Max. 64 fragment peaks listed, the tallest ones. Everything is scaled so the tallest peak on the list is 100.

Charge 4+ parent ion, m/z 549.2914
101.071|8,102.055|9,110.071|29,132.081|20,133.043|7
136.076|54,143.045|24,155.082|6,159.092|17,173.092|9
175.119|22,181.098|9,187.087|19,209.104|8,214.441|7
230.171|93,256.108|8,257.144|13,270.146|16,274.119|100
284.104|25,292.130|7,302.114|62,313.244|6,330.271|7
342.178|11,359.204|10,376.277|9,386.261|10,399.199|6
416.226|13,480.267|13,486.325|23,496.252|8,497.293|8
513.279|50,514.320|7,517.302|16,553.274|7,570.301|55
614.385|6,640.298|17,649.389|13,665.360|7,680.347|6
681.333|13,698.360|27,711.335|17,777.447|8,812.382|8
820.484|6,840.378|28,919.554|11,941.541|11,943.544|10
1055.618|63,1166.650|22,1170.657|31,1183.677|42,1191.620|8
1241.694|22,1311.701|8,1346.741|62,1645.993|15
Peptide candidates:
1. [TMT6plex]-SYC[Carbamidomethyl]AEIAHNVSSK[TMT6plex]NR: firm, 99%
Theoretical neutral mass: 2193.1366 Da; Error: -0.1 ppm; Bond coverage: 10 of 14; Protein: Large ribosomal subunit protein eL32 (RPL32, P62910); Species: Homo sapiens
Explained peaks: immonium E at 102.055; immonium H at 110.071; immonium C(cam) at 133.043; immonium Y at 136.076; y1 at 175.119; tag ion at 230.171; b2 at 480.267; y7++ at 517.302; b3 at 640.298; b4 at 711.335; a5 at 812.382; y5 at 820.484; b5 at 840.378; y6 at 919.554; y8 at 1170.657; y9 at 1241.694

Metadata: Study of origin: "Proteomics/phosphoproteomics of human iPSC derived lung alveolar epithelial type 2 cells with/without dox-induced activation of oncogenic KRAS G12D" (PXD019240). Sample organism: Homo sapiens. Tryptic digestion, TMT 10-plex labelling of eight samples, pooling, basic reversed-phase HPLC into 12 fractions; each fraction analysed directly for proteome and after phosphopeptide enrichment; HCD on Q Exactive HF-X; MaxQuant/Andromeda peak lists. Sample conditions: strain: iPSC line with NKX2-1 GFP and SFTPC tdTomato reporters; material: iPSC-derived alveolar epithelial type 2 cells; genotype: doxycycline-inducible KRAS G12D in AAVS1; extract: whole proteome; tmt mix: doxycycline vs vehicle. The protease here was trypsin. Acquisition was done on Q Exactive HF-X. Where isotope peaks gave a fragment's charge, it was converted to its singly charged m/z.